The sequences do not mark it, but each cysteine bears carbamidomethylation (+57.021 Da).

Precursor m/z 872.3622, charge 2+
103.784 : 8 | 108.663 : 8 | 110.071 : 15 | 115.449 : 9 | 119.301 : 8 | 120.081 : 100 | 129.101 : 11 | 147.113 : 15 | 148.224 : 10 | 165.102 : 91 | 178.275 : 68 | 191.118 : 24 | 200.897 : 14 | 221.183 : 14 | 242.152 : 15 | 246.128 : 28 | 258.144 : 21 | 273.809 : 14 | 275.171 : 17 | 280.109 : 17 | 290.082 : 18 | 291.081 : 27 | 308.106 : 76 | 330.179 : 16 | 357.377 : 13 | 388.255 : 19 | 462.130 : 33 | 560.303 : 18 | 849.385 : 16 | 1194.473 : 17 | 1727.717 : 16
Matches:
1. FCLEDTECEGDIQK [99%]
Theoretical neutral mass: 1742.7128 Da; Intensity explained: 48%; Backbone bonds with an ion: 6 of 13; Specificity: one end was not made by the enzyme; Order not fixed by the main ion series: F1-C2, L3-E7, C8-E9, G10-D11
Fragment matches: 120.081 (immonium F) | 129.101 (y1-H2O) | 147.113 (y1) | 242.152 (IQ internal) | 258.144 (y2-NH3) | 275.171 (y2) | 280.109 (a2) | 290.082 (EC internal) | 308.106 (b2) | 388.255 (y3) | 462.130 (CEGD internal) | 560.303 (y5) | 849.385 (y7)

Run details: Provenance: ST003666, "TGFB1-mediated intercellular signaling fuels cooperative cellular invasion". Taxon: Homo sapiens. Experimental condition: material: conditioned medium; strain: leader subpopulation. The proteins had been digested by trypsin. Instrument: Thermo Orbitrap Fusion Lumos Tribrid, HCD.